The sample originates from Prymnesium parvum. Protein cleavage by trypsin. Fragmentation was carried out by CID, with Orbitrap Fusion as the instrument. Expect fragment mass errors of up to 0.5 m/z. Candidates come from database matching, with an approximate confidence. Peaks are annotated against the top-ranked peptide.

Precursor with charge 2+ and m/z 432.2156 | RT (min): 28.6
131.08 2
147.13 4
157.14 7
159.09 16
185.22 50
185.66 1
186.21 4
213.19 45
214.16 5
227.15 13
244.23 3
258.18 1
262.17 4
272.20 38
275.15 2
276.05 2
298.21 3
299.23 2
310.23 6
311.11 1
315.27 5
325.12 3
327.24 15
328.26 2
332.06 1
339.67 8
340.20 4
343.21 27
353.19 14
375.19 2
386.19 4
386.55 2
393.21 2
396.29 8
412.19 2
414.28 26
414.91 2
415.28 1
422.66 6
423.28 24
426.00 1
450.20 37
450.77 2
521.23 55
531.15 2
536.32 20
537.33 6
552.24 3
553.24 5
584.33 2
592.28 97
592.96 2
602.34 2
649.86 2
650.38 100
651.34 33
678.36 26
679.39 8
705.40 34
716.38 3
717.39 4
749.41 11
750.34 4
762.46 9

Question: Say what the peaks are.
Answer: [(147.13, "y1"), (262.17, "y2"), (393.21, "y3"), (450.20, "y4"), (521.23, "y5"), (592.28, "y6"), (705.40, "y7"), (353.19, "y7++"), (762.46, "y8"), (159.09, "b2"), (272.20, "b3"), (343.21, "b4"), (414.28, "b5"), (602.34, "b7"), (717.39, "b8"), (375.19, "y3-H2O"), (325.12, "b4-H2O"), (396.29, "b5-H2O"), (131.08, "a2"), (315.27, "a4"), (423.28, "precursor-H2O++")]

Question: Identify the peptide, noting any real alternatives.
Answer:
* TGLAAGMDK (confident, 99%)

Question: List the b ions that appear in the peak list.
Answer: b2, b3, b4, b5, b7 and b8.